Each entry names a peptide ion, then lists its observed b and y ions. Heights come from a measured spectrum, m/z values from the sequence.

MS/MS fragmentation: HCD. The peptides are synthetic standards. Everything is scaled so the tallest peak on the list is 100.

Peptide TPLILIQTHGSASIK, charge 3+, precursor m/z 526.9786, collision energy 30
• 147.113 — 49 (y1),
• 199.108 — 26 (b2),
• 260.197 — 12 (y2),
• 312.192 — 34 (b3),
• 347.229 — 5 (y3),
• 350.193 — 7 (y7++),
• 400.717 — 5 (y8++),
• 418.266 — 4 (y4),
• 425.276 — 14 (b4),
• 464.746 — 12 (y9++),
• 521.288 — 64 (y10++),
• 538.360 — 4 (b5),
• 562.320 — 30 (y6),
• 577.830 — 100 (y11++),
• 634.372 — 83 (y12++),
• 660.370 — 12 (b13++),
• 690.914 — 48 (y13++),
• 699.378 — 28 (y7),
• 739.440 — 15 (y14++),
• 800.426 — 32 (y8),
• 928.485 — 19 (y9),
• 1041.569 — 18 (y10),
• 1154.653 — 15 (y11)

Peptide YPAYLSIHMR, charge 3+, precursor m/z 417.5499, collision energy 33
• 175.119 — 21 (y1),
• 222.113 — 15 (y3++),
• 261.123 — 6 (b2),
• 278.655 — 3 (y4++),
• 306.159 — 26 (y2),
• 322.171 — 10 (y5++),
• 332.160 — 25 (b3),
• 378.713 — 18 (y6++),
• 443.218 — 50 (y3),
• 460.245 — 16 (y7++),
• 495.763 — 10 (y8++),
• 544.289 — 2 (y9++),
• 556.302 — 20 (y4),
• 643.334 — 100 (y5),
• 756.419 — 69 (y6),
• 919.482 — 35 (y7),
• 990.519 — 19 (y8)

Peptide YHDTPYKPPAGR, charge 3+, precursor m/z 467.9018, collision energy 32
• 175.119 — 3 (y1),
• 200.619 — 8 (y4++),
• 232.140 — 1 (y2),
• 249.145 — 66 (y5++),
• 301.130 — 30 (b2),
• 303.178 — 4 (y3),
• 307.632 — 1 (b5++),
• 313.193 — 3 (y6++),
• 400.230 — 60 (y4),
• 416.156 — 13 (b3),
• 443.251 — 8 (y8++),
• 493.775 — 4 (y9++),
• 497.283 — 100 (y5),
• 501.738 — 2 (b8++),
• 517.204 — 19 (b4),
• 551.288 — 5 (y10++),
• 614.257 — 8 (b5),
• 619.817 — 3 (y11++),
• 625.378 — 7 (y6),
• 777.320 — 6 (b6),
• 788.441 — 3 (y7),
• 885.494 — 3 (y8),
• 905.415 — 2 (b7),
• 986.542 — 1 (y9),
• 1101.569 — 1 (y10)

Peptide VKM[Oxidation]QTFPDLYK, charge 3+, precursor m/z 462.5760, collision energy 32
• 147.113 — 16 (y1),
• 228.171 — 5 (b2),
• 252.136 — 1 (b4++),
• 302.660 — 5 (b5++),
• 310.176 — 31 (y2),
• 318.174 — 32 (y5++),
• 375.206 — 2 (b3),
• 376.194 — 2 (b6++),
• 391.708 — 1 (y6++),
• 423.260 — 23 (y3),
• 503.265 — 4 (b4),
• 506.261 — 1 (y8++),
• 538.287 — 21 (y4),
• 579.779 — 1 (y9++),
• 604.312 — 11 (b5),
• 635.340 — 100 (y5),
• 643.826 — 3 (y10++),
• 751.381 — 1 (b6),
• 782.408 — 7 (y6),
• 883.456 — 2 (y7),
• 1011.515 — 1 (y8),
• 1076.544 — 1 (b9)

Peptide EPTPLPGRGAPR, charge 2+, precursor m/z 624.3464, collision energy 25
• 175.119 — 2 (y1),
• 227.103 — 6 (b2),
• 272.172 — 1 (y2),
• 355.706 — 1 (y7++),
• 400.230 — 1 (y4),
• 460.775 — 4 (y9++),
• 559.825 — 100 (y11++),
• 976.521 — 1 (b10),
• 1073.574 — 1 (b11)

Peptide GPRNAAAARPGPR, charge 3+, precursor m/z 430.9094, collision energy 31
• 155.081 — 10 (b2),
• 175.119 — 38 (y1),
• 213.627 — 12 (y4++),
• 284.154 — 8 (b6++),
• 311.183 — 8 (b3),
• 398.233 — 15 (y8++),
• 426.246 — 100 (y4),
• 433.241 — 48 (b9++),
• 433.751 — 35 (y9++),
• 490.773 — 55 (y10++),
• 496.263 — 17 (b5),
• 510.278 — 7 (b11++),
• 558.805 — 17 (b12++),
• 567.300 — 28 (b6),
• 638.337 — 30 (b7),
• 709.374 — 9 (b8)

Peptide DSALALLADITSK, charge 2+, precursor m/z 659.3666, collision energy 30
• 147.113 — 5 (y1),
• 203.066 — 7 (b2),
• 234.145 — 9 (y2),
• 274.103 — 58 (b3),
• 335.193 — 20 (y3),
• 387.187 — 33 (b4),
• 448.277 — 8 (y4),
• 458.225 — 36 (b5),
• 563.304 — 21 (y5),
• 571.309 — 22 (b6),
• 634.341 — 58 (y6),
• 684.393 — 6 (b7),
• 747.425 — 71 (y7),
• 860.509 — 86 (y8),
• 931.546 — 100 (y9),
• 1044.630 — 23 (y10)

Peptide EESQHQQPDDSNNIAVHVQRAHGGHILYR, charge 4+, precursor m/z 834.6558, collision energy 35
• 175.119 — 23 (y1),
• 259.092 — 10 (b2),
• 338.182 — 5 (y2),
• 474.183 — 15 (b4),
• 515.283 — 16 (y13+++),
• 571.985 — 8 (y15+++),
• 611.242 — 15 (b5),
• 654.358 — 12 (y11++),
• 703.892 — 24 (y12++),
• 739.301 — 19 (b6),
• 772.421 — 60 (y13++),
• 815.452 — 7 (y7),
• 821.956 — 51 (y14++),
• 857.474 — 100 (y15++),
• 867.359 — 32 (b7),
• 914.016 — 15 (y16++),
• 952.511 — 6 (y8),
• 971.038 — 16 (y17++),
• 1023.548 — 6 (y9),
• 1028.059 — 9 (y18++),
• 1071.575 — 10 (y19++),
• 1129.089 — 6 (y20++)

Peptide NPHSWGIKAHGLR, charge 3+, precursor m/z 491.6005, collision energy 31
• 175.119 — 17 (y1),
• 212.103 — 7 (b2),
• 241.645 — 35 (y4++),
• 277.164 — 25 (y5++),
• 288.203 — 3 (y2),
• 341.211 — 23 (y6++),
• 345.224 — 34 (y3),
• 349.162 — 5 (b3),
• 397.753 — 5 (y7++),
• 426.264 — 18 (y8++),
• 436.194 — 1 (b4),
• 482.283 — 53 (y4),
• 519.304 — 30 (y9++),
• 553.320 — 64 (y5),
• 562.820 — 100 (y10++),
• 564.789 — 1 (b10++),
• 631.349 — 45 (y11++),
• 679.295 — 5 (b6),
• 679.876 — 5 (y12++),
• 681.415 — 23 (y6),
• 792.379 — 5 (b7),
• 794.500 — 2 (y7),
• 851.521 — 11 (y8),
• 1037.600 — 6 (y9),
• 1124.632 — 3 (y10)

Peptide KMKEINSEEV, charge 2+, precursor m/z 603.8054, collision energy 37
• 118.086 — 100 (y1),
• 260.143 — 47 (b2),
• 388.238 — 21 (b3),
• 517.280 — 32 (b4),
• 545.266 — 15 (b9++),
• 630.364 — 57 (b5),
• 744.407 — 41 (b6),
• 831.439 — 24 (b7),
• 960.482 — 91 (b8),
• 1089.525 — 20 (b9)

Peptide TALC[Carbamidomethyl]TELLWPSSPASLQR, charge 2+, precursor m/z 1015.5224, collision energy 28
• 173.092 — 1 (b2),
• 175.119 — 1 (y1),
• 286.176 — 2 (b3),
• 303.178 — 1 (y2),
• 416.262 — 1 (y3),
• 446.207 — 2 (b4),
• 503.294 — 1 (y4),
• 547.254 — 1 (b5),
• 564.793 — 1 (y10++),
• 671.383 — 7 (y6),
• 676.297 — 5 (b6),
• 758.416 — 3 (y7),
• 789.381 — 9 (b7),
• 845.448 — 3 (y8),
• 902.465 — 10 (b8),
• 942.500 — 100 (y9),
• 1088.544 — 8 (b9),
• 1128.580 — 44 (y10),
• 1241.664 — 12 (y11),
• 1354.748 — 5 (y12),
• 1483.790 — 2 (y13),
• 1584.838 — 1 (y14)